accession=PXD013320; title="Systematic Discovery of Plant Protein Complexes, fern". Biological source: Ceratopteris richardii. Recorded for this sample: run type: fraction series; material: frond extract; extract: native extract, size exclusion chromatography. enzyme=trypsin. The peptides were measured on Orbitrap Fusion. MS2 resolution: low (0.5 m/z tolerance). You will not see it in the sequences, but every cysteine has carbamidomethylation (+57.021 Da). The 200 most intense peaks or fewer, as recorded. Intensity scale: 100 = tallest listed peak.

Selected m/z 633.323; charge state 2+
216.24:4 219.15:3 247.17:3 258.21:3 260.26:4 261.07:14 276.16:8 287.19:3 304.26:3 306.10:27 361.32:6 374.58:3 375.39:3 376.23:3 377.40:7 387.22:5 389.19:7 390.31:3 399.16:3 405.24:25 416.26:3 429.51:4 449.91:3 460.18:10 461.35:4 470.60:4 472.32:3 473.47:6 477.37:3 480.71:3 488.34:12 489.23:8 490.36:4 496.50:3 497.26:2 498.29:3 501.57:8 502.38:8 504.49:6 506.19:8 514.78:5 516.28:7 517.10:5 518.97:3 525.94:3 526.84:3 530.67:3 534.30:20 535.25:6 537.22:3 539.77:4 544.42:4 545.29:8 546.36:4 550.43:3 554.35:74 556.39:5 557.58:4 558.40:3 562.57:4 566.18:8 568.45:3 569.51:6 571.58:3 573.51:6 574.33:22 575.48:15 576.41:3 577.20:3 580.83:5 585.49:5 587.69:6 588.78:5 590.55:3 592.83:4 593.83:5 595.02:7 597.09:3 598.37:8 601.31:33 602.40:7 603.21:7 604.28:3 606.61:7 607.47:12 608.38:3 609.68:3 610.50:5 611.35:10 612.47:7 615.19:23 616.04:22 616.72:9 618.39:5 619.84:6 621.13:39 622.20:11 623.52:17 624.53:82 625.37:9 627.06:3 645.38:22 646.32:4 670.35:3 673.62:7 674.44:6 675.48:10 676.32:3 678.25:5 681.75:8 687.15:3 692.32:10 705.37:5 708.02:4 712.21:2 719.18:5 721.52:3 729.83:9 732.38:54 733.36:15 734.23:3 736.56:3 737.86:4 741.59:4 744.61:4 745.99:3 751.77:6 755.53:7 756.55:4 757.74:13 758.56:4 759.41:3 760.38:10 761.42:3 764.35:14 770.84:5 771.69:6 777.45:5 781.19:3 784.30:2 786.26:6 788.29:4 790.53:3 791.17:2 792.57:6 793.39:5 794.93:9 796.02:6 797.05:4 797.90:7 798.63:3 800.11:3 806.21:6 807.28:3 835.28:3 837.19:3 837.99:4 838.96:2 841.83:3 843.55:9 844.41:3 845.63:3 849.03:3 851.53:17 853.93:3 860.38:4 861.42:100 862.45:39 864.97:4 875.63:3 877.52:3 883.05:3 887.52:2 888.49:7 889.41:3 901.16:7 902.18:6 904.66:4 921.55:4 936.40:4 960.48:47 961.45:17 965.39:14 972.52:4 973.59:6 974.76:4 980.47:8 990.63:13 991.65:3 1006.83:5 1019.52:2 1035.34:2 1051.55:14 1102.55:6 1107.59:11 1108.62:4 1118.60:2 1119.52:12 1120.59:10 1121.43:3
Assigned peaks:
861.42 y8+
624.53 precursor-H2O++
554.35 y10++
732.38 y7+
960.48 y9+
862.45 y8+ isotope
306.10 b3+
405.24 b4+
645.38 y6+
574.33 y5+
534.30 b5+
961.45 y9+ isotope
733.36 y7+ isotope
990.63 b10+
1119.52 b11+
1107.59 y10+
460.18 y4+
1120.59 b11+ isotope
692.32 b7+
276.16 y2+
389.19 y3+
516.28 b5-H2O+
535.25 b5+ isotope
1102.55 b11-NH3+
387.22 b4-H2O+
646.32 y6+ isotope
972.52 b10-H2O+
860.38 b9-NH3+
1108.62 y10+ isotope
991.65 b10+ isotope
Match: SAFVESANALEK
ID confidence: very strong
Modifications: none
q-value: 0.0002
Neutral mass: 1264.631 Da
Residues whose order the peaks leave open: S1-A2